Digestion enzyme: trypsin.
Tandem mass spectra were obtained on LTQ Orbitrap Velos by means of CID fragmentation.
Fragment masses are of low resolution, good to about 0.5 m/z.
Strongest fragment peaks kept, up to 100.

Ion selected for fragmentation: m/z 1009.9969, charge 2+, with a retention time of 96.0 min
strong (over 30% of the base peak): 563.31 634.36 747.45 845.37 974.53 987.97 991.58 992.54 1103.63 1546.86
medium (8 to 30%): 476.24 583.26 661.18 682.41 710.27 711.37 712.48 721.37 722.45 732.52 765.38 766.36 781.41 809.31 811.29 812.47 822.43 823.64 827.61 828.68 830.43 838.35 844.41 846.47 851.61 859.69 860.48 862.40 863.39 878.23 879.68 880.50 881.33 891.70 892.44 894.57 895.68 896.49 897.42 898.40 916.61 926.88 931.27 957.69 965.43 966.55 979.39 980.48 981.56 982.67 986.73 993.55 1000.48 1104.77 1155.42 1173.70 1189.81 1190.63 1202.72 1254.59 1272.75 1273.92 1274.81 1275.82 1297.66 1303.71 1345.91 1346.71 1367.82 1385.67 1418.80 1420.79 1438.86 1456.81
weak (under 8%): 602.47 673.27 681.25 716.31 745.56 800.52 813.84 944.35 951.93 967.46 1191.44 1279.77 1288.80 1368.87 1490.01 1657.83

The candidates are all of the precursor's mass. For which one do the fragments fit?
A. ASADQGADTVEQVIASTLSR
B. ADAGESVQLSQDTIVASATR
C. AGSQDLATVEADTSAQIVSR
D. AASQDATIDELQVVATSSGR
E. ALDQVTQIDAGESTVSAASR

A, peptide ASADQGADTVEQVIASTLSR. Matched b and y fragment ions: 23 for A, 3 for B, 7 for C, 3 for D and 2 for E.

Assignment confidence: almost certain, 99%
Fragment ions: y4+ at 476.24; y5+ +S at 563.31; y6+ +A at 634.36; y7+ +I at 747.45; y8+ +V at 846.47; y9+ +Q at 974.53; y10+ +E at 1103.63; y11+ +V at 1202.72; y12+ +T at 1303.71; y13+ +D at 1418.80; y14++ +A at 745.56; y15+ +G at 1546.86; b8+ at 716.31; b14+ at 1385.67; b15+ +A at 1456.81; y16-NH3+ at 1657.83; b7-H2O+ at 583.26; b9-NH3+ at 800.52; b10-H2O+ at 898.40; b12-H2O+ at 1155.42; b13-H2O+ at 1254.59; y10+ 13C at 1104.77